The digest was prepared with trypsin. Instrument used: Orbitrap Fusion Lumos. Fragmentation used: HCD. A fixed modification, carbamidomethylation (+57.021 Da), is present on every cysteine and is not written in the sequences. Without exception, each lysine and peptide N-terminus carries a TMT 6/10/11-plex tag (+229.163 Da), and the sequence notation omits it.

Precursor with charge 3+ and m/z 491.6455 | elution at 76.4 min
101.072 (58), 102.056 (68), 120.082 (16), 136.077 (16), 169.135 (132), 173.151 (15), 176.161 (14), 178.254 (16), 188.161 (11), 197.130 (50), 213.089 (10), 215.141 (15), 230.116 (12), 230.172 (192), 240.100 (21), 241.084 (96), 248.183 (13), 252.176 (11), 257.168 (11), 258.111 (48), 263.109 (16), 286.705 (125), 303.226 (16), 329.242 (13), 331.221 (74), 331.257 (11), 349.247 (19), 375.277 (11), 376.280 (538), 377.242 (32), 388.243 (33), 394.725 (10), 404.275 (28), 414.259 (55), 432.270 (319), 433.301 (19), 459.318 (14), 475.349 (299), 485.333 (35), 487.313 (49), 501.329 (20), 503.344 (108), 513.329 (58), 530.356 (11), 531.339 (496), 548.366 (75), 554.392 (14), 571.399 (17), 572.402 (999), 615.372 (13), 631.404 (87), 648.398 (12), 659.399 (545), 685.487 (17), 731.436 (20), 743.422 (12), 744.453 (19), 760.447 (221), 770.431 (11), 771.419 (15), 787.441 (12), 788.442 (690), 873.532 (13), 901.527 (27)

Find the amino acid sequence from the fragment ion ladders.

For the precursor at m/z 491.6455 in charge state 3+, the neutral mass is 1471.915 Da.

y series, C-terminal residue first, counted from water plus a proton (19.018):
y1 376.280: +357.262 = K(+229.16)
y2 475.349: +99.069 = V
y3 572.402: +97.053 = P
y4 685.487: +113.085 = L/I
The gap from the last y ion to the whole peptide (MH+) is 787.43, which corresponds to a stretch of undetermined residues

b-ion ladder, read starting at the N-terminus, from a single proton (1.007):
b1 331.221: +330.214 = T with the terminal +229.16
b2 432.270: +101.049 = T
b3 531.339: +99.069 = V
b4 659.399: +128.060 = Q
b5 788.442: +129.043 = E
b6 901.527: +113.085 = L/I
Gap from the last b ion to MH+ - H2O: 553.38 = a stretch of undetermined residues

The matching peptide is TTVQEIPVK; 1471.902 Da is its calculated mass. These steps cannot tell L from I.

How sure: 99%
Labelled peaks: 101.07 Imm-Q, 102.06 Imm-E, 169.14 int(PV-CO), 197.13 int(PV), 230.12 int(QE-CO), 230.17 tag ion, 240.10 int(QE-H2O), 258.11 int(QE), 286.71 y3++, 303.23 a1+, 331.22 b1+, 376.28 y1+, 404.28 a2+, 414.26 b2-H2O+, 432.27 b2+, 475.35 y2+, 503.34 a3+, 513.33 b3-H2O+, 531.34 b3+, 554.39 y3-H2O+, 572.40 y3+, 631.40 a4+, 659.40 b4+, 685.49 y4+, 760.45 a5+, 770.43 b5-H2O+, 771.42 b5-NH3+, 788.44 b5+, 873.53 a6+, 901.53 b6+